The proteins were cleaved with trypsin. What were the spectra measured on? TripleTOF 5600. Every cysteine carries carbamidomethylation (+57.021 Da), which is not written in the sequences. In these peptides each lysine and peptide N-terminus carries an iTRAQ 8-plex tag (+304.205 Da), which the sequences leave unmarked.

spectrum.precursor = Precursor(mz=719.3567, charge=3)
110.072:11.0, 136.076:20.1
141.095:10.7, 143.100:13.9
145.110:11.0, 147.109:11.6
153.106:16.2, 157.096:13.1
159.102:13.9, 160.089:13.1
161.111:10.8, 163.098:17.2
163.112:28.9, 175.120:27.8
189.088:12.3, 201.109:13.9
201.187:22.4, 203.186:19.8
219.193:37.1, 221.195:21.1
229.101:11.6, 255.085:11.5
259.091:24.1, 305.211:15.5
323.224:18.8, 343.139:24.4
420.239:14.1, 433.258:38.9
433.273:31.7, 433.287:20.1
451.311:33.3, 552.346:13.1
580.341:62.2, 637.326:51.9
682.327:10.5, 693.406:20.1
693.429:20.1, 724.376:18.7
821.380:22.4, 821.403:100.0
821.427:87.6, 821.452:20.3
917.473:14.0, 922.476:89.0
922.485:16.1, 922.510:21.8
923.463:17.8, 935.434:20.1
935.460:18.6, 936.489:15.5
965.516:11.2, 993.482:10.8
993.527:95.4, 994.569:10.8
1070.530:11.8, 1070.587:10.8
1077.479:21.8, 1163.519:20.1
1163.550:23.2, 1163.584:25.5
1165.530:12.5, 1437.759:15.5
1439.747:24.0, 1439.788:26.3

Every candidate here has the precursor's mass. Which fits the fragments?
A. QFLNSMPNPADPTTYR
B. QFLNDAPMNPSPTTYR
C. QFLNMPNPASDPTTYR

B.

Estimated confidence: near certain
Fragment ions: 993.527 [b(6)], 821.427 [y(7)], 580.341 [b(2)], 637.326 [y(5)], 433.273 [b(1)], 175.120 [y(1)], 1163.550 [y(10)], 136.076 [immonium Y], 693.429 [b(3)], 724.376 [y(6)], 935.460 [y(8)], 922.485 [b(5)], 305.211 [intact tag], 552.346 [a(2)]